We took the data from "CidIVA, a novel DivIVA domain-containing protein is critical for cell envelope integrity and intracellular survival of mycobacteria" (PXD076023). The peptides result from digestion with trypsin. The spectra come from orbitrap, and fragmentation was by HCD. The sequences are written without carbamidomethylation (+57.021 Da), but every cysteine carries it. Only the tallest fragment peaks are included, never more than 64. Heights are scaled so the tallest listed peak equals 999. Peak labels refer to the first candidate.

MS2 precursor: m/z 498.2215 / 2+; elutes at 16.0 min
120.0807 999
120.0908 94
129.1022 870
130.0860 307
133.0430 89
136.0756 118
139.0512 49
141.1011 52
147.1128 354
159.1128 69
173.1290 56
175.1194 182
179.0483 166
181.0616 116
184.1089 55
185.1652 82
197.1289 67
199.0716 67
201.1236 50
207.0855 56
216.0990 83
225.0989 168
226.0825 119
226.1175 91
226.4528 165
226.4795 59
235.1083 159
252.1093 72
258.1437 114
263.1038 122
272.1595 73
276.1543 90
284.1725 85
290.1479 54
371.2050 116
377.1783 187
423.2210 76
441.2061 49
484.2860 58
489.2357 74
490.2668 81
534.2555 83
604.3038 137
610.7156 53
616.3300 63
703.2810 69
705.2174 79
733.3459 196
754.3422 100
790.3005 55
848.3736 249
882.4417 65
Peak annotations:
175.1194,y1 +R
290.1479,y2 +D
377.1783,y3 +S
490.2668,y4 +I
604.3038,y5 +N
733.3459,y6 +E
848.3736,y7 +D
263.1038,b2 +FD
235.1083,a2
120.0807,imm(F)
Rank 1: FDENISDR
Est. probability: 90%
PTMs: none
Theoretical neutral mass: 994.4356 Da
Explained intensity: 33%
Backbone bonds with an ion: 7 of 7
Order not fixed by the main ion series: none